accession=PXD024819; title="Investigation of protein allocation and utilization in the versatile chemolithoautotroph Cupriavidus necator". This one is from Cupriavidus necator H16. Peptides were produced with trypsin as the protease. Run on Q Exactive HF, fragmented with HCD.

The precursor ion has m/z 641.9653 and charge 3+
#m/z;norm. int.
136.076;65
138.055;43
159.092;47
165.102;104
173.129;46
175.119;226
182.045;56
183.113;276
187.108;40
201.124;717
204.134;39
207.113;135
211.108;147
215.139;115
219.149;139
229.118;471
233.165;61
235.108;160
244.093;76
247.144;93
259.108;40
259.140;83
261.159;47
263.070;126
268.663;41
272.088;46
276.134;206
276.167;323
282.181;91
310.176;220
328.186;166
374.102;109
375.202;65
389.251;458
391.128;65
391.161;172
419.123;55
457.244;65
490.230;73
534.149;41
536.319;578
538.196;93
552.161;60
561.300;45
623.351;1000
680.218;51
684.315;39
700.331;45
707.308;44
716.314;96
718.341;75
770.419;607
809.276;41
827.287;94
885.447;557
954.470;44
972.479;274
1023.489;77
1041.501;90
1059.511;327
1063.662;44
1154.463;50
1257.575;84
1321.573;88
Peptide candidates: {"EVVFQDM[Oxidation]SSDFSFITR": "very strong, 99%"}
Chemical formula: C85H126N20O29S | Theoretical neutral mass: 1922.8720 Da | Precursor error: +1.1 ppm | Share of listed intensity explained: 84% | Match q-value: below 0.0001 | Source protein: Large ribosomal subunit protein bL31B (rpmE2, Q0K929) | Observed mass: 1922.874 Da | Stretches of unproven order: E1-V2, F4-Q5
Fragment assignments: {"175.12": "y1", "201.12": "a2", "207.11": "int. FS-CO", "211.11": "b2-H2O", "215.14": "int. IT", "219.15": "int. VF-CO", "229.12": "b2", "233.17": "int. FI-CO", "235.11": "int. FS", "244.09": "int. QD", "247.14": "int. VF", "259.14": "y2-NH3", "261.16": "int. FI", "263.07": "int. DM[Oxidation]", "268.66": "y4++", "276.13": "int. FQ", "276.17": "y2", "310.18": "b3-H2O", "328.19": "b3", "375.20": "int. VFQ", "389.25": "y3", "391.13": "int. QDM[Oxidation]", "391.16": "int. FQD", "457.24": "b4-H2O", "490.23": "int. VFQD", "536.32": "y4", "538.20": "int. FQDM[Oxidation]", "623.35": "y5", "700.33": "b6-H2O", "716.31": "y12-H2O++", "718.34": "b6", "770.42": "y6", "885.45": "y7", "954.47": "y8-H2O", "972.48": "y8", "1041.50": "y9-H2O", "1059.51": "y9", "1154.46": "b10", "1257.58": "y11-CH4SO", "1321.57": "y11"}